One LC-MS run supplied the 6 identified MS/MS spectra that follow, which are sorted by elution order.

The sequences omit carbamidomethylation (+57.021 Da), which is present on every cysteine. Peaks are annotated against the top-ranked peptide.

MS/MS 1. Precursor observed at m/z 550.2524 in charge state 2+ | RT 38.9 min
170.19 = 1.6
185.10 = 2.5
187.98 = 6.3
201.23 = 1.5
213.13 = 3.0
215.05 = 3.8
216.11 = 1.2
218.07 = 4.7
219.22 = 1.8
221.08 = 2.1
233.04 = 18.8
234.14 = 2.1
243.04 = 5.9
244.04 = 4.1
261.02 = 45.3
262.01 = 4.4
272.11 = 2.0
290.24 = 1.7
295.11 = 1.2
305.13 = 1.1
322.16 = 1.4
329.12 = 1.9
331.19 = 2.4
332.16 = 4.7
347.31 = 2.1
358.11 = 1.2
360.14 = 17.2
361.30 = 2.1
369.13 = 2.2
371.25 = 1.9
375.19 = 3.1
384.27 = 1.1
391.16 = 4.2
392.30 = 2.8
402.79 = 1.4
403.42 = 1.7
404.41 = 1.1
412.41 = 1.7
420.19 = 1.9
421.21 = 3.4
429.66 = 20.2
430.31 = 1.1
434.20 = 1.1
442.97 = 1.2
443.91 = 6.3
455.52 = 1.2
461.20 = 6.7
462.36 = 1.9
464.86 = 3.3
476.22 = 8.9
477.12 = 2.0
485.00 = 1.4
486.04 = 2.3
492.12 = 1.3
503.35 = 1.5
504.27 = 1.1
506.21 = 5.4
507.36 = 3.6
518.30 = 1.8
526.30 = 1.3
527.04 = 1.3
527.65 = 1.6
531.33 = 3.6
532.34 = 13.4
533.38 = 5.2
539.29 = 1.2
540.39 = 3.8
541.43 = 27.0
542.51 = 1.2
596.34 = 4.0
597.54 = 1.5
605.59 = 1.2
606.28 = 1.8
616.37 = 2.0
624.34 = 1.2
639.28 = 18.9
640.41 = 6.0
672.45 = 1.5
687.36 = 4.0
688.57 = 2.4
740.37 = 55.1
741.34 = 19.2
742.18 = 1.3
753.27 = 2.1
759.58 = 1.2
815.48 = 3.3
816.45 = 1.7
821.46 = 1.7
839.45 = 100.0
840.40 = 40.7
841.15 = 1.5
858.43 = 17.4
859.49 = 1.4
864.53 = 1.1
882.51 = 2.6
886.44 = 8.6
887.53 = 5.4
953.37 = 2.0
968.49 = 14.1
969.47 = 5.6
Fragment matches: 218.07 -> y2 +AK, 347.31 -> y3 +E, 476.22 -> y4 +E, 639.28 -> y5 +Y, 740.37 -> y6 +T, 839.45 -> y7 +V, 968.49 -> y8 +E, 261.02 -> b2 +ME, 360.14 -> b3 +V, 461.20 -> b4 +T, 753.27 -> b6 +YE, 243.04 -> b2-H2O, 233.04 -> a2, 332.16 -> a3, 541.43 -> p-H2O 2+, 361.30 -> b3 isotope, 462.36 -> b4 isotope, 477.12 -> y4 isotope, 640.41 -> y5 isotope, 741.34 -> y6 isotope, 840.40 -> y7 isotope, 969.47 -> y8 isotope
Best hit: MEVTYEEAK
Certainty: 0.99
Calculated mass: 1098.4903 Da | Matched intensity: 64% | Bonds covered: 7 of 8 | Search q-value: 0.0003

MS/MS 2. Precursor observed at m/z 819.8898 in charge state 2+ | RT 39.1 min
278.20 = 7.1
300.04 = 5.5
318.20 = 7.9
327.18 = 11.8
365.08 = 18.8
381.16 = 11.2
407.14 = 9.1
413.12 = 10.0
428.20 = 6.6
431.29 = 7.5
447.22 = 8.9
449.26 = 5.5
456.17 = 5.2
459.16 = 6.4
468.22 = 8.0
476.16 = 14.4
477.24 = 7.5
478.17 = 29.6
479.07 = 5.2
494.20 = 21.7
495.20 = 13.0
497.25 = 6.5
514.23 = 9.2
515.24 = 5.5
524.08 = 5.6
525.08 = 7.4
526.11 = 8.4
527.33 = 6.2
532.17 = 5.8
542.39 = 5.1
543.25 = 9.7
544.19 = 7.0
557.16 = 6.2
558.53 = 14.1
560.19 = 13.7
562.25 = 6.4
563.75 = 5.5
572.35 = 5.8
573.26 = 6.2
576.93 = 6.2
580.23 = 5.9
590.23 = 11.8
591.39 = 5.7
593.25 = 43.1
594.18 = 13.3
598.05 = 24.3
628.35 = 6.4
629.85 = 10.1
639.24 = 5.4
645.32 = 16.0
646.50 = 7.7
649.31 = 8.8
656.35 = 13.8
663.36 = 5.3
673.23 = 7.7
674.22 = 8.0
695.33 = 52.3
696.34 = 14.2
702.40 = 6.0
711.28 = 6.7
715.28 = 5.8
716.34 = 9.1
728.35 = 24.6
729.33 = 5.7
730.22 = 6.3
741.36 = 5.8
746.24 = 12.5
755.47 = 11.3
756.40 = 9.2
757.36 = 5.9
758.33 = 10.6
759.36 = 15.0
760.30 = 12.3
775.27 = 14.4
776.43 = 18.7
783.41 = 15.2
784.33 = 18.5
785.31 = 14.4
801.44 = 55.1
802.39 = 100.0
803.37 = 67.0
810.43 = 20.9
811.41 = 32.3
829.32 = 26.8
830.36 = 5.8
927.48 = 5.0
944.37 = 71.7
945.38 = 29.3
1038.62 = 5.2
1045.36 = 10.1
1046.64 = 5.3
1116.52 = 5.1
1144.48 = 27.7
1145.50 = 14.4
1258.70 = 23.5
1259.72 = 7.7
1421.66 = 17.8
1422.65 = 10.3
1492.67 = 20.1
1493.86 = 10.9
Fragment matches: 381.16 -> y3 +YAK, 495.20 -> y4 +N, 695.33 -> y6 +TV, 810.43 -> y7 +D, 1038.62 -> y9 +LD, 598.05 -> y10 2+ +R, 784.33 -> y14 2+, 829.32 -> b8, 944.37 -> b9 +D, 1045.36 -> b10 +T, 1144.48 -> b11 +V, 629.85 -> b12 2+ +N, 1421.66 -> b13 +Y, 1492.67 -> b14 +A, 478.17 -> y4-NH3, 428.20 -> b5-NH3, 927.48 -> b9-NH3, 573.26 -> a6, 1116.52 -> a11, 479.07 -> y4-NH3 isotope, 830.36 -> b8 isotope, 945.38 -> b9 isotope, 1145.50 -> b11 isotope, 1422.65 -> b13 isotope, 1493.86 -> b14 isotope
Best hit: AGNSDRLDDTVNYAK
Certainty: 0.99
Calculated mass: 1637.7645 Da | Matched intensity: 32% | Bonds covered: 10 of 14 | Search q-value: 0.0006

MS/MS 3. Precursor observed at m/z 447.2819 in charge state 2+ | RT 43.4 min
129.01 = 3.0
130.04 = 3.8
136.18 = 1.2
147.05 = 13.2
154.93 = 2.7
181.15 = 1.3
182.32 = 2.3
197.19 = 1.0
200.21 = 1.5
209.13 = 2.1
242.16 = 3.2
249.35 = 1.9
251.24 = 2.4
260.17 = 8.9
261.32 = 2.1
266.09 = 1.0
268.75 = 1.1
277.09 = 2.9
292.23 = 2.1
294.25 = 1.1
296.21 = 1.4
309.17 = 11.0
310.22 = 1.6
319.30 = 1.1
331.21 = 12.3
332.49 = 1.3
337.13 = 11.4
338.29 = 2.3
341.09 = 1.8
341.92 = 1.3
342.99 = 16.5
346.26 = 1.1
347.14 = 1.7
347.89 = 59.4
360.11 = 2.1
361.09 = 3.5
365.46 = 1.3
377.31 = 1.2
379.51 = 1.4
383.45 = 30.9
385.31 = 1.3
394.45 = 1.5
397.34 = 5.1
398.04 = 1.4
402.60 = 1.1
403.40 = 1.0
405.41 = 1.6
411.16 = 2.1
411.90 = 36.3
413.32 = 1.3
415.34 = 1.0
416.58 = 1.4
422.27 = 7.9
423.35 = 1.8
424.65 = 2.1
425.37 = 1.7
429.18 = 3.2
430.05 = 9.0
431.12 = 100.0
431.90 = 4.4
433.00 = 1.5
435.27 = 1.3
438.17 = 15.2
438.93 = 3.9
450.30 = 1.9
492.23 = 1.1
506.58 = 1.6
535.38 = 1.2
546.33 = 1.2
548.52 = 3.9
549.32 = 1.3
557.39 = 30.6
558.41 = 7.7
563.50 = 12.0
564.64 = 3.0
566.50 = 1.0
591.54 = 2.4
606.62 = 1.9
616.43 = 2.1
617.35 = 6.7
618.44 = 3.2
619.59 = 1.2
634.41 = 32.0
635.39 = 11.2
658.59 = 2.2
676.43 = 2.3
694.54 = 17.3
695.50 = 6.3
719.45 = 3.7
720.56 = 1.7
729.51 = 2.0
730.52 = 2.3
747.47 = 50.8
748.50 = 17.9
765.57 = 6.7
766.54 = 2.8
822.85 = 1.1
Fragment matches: 147.05 -> y1 +K, 260.17 -> y2 +I, 331.21 -> y3 +A, 557.39 -> y5 +IL, 694.54 -> y6 +H, 347.89 -> y6 2+, 765.57 -> y7 +A, 383.45 -> y7 2+, 411.90 -> y8 2+ +G, 337.13 -> b4, 563.50 -> b6 +IL, 634.41 -> b7 +A, 747.47 -> b8 +I, 130.04 -> y1-NH3, 242.16 -> y2-H2O, 676.43 -> y6-H2O, 616.43 -> b7-H2O, 729.51 -> b8-H2O, 309.17 -> a4, 422.27 -> a5, 719.45 -> a8, 438.17 -> p-H2O 2+, 558.41 -> y5 isotope, 564.64 -> b6 isotope, 635.39 -> b7 isotope, 695.50 -> y6 isotope, 766.54 -> y7 isotope
Best hit: AGAHILAIK
Certainty: 0.99
Calculated mass: 892.5494 Da | Matched intensity: 60% | Bonds covered: 7 of 8 | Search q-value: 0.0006

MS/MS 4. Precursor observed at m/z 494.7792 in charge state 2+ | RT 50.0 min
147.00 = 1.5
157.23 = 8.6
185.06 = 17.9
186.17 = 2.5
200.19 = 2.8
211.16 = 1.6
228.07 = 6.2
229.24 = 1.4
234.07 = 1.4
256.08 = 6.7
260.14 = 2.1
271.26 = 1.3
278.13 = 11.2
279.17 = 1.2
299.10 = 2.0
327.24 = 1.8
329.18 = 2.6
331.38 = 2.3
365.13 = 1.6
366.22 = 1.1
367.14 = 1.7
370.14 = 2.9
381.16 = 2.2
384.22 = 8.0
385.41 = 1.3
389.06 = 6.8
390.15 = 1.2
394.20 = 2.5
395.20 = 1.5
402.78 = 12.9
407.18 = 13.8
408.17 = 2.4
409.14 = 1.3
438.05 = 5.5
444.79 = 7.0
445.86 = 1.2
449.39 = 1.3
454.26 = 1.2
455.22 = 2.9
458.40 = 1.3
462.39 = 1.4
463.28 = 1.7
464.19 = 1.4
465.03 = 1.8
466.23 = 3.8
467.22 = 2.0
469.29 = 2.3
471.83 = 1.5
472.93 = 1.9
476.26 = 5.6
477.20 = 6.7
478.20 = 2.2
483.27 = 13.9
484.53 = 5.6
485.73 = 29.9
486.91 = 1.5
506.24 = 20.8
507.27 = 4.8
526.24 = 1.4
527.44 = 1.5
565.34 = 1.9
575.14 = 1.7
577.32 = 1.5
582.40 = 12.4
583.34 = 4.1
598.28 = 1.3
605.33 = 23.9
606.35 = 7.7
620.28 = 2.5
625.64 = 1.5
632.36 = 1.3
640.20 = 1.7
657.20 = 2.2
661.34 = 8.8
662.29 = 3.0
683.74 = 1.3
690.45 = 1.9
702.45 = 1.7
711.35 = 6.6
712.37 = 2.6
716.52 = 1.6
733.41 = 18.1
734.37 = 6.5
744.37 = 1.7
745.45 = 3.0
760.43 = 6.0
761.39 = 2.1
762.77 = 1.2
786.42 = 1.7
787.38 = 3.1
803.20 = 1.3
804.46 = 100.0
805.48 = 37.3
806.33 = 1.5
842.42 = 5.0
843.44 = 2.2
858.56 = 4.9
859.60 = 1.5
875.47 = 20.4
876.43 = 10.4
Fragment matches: 278.13 -> y2 +MK, 407.18 -> y3 +E, 506.24 -> y4 +V, 605.33 -> y5 +V, 733.41 -> y6 +Q, 804.46 -> y7 +A, 402.78 -> y7 2+, 875.47 -> y8 +A, 185.06 -> b2 +IA, 256.08 -> b3 +A, 384.22 -> b4 +Q, 483.27 -> b5 +V, 582.40 -> b6 +V, 711.35 -> b7 +E, 842.42 -> b8 +M, 260.14 -> y2-H2O, 787.38 -> y7-NH3, 466.23 -> b5-NH3, 157.23 -> a2, 228.07 -> a3, 485.73 -> p-H2O 2+, 385.41 -> b4 isotope, 408.17 -> y3 isotope, 507.27 -> y4 isotope, 583.34 -> b6 isotope, 606.35 -> y5 isotope, 712.37 -> b7 isotope, 734.37 -> y6 isotope, 805.48 -> y7 isotope, 843.44 -> b8 isotope, 876.43 -> y8 isotope
Best hit: IAAQVVEMK
Certainty: 0.99
Calculated mass: 987.5423 Da | Matched intensity: 72% | Bonds covered: 8 of 8 | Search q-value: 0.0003

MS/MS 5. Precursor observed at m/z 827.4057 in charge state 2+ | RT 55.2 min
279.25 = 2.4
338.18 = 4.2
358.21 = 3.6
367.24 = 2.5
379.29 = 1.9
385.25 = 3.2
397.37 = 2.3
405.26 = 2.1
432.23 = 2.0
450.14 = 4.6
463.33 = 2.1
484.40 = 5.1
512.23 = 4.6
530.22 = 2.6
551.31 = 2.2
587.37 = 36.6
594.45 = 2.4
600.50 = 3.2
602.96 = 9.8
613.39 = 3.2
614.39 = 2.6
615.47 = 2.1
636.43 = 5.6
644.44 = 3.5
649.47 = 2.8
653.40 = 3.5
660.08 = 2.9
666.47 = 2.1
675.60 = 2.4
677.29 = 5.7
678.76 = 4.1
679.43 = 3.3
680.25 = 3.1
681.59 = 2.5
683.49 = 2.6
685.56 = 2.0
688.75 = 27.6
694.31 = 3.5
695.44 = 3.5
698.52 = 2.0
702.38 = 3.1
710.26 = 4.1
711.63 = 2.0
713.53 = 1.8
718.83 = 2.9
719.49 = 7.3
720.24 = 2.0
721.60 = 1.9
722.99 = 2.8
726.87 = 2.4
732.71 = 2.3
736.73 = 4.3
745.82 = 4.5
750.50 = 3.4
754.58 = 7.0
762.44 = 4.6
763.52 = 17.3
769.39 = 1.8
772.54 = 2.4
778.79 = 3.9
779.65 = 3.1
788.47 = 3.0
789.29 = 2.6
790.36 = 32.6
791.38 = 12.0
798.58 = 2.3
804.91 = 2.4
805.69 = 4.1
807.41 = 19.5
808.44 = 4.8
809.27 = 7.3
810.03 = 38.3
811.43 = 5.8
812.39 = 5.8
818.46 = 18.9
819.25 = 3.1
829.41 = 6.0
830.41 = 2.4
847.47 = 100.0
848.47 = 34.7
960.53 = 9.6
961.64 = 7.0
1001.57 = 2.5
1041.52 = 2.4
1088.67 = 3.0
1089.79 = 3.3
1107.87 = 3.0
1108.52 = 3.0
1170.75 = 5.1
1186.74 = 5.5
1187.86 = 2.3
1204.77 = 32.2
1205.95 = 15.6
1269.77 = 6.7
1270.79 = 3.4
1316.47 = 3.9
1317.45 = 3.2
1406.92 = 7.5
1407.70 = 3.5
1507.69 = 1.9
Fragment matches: 385.25 -> y3 +HTK, 484.40 -> y4 +V, 613.39 -> y5 +E, 750.50 -> y6 +H, 847.47 -> y7 +P, 960.53 -> y8 +L, 1204.77 -> y10 +PF, 602.96 -> y10 2+, 688.75 -> y12 2+ +GN, 279.25 -> b2 +YD, 450.14 -> b4 +GN, 694.31 -> b6 +PF, 807.41 -> b7 +L, 1041.52 -> b9 +PH, 1269.77 -> b11 +EV, 1507.69 -> b13 +HT, 367.24 -> y3-H2O, 829.41 -> y7-H2O, 1186.74 -> y10-H2O, 432.23 -> b4-H2O, 530.22 -> b5-NH3, 677.29 -> b6-NH3, 790.36 -> b7-NH3, 818.46 -> p-H2O 2+, 791.38 -> b7-NH3 isotope, 808.44 -> b7 isotope, 848.47 -> y7 isotope, 961.64 -> y8 isotope, 1187.86 -> y10-H2O isotope, 1205.95 -> y10 isotope, 1270.79 -> b11 isotope
Best hit: YDGNPFLPHEVHTK
Certainty: 0.99
Calculated mass: 1652.7947 Da | Matched intensity: 56% | Bonds covered: 9 of 13 | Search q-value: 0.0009

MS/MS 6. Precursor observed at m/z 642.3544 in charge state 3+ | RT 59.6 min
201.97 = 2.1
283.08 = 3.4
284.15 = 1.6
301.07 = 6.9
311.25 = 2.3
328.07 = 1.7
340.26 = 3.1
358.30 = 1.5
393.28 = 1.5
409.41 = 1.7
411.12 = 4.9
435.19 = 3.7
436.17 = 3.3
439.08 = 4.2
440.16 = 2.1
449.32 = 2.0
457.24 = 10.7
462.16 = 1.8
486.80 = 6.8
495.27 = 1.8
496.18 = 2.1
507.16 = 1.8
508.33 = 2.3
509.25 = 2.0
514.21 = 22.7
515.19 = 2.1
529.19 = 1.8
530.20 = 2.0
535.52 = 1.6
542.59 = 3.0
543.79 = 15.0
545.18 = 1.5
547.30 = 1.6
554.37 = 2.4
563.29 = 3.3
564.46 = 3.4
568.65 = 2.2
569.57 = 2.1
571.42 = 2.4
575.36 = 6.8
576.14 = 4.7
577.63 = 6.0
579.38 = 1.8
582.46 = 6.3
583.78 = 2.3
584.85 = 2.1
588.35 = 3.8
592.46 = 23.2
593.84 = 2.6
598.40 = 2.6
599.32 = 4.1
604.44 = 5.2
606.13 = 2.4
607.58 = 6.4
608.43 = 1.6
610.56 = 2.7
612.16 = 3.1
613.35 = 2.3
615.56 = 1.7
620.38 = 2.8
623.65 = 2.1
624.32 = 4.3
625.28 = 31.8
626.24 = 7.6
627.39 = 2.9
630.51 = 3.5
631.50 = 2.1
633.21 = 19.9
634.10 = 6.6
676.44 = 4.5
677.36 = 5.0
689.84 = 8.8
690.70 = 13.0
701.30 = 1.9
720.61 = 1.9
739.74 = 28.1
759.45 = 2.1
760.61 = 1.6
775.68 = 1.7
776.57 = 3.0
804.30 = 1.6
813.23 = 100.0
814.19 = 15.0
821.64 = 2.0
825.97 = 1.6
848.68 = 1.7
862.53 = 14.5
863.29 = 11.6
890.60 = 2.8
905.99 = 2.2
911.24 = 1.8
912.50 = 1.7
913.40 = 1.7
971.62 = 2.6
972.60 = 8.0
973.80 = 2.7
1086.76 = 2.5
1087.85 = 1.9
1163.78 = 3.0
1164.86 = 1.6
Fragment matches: 630.51 -> y5, 759.45 -> y6 +E, 1163.78 -> y10, 582.46 -> y10 2+, 689.84 -> y12 2+ +SK, 739.74 -> y13 2+ +V, 813.23 -> y14 2+ +F, 862.53 -> y15 2+ +V, 905.99 -> y16 2+ +S, 201.97 -> b2 +NS, 301.07 -> b3 +V, 583.78 -> b11 2+, 1164.86 -> y10 isotope
Best hit: NSVFVSKPGLHEEILQK
Certainty: 0.99
Calculated mass: 1924.0418 Da | Matched intensity: 32% | Bonds covered: 8 of 16 | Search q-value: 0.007

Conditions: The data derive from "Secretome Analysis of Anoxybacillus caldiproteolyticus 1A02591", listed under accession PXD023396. Derived from Thermaerobacillus caldiproteolyticus. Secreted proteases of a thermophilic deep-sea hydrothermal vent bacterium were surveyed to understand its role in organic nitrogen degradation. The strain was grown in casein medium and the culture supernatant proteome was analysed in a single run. The digesting enzyme was trypsin. Mass spectrometer: LTQ Orbitrap Elite. Fragmentation method: CID. Low-resolution MS/MS; allow 0.5 m/z on fragment masses.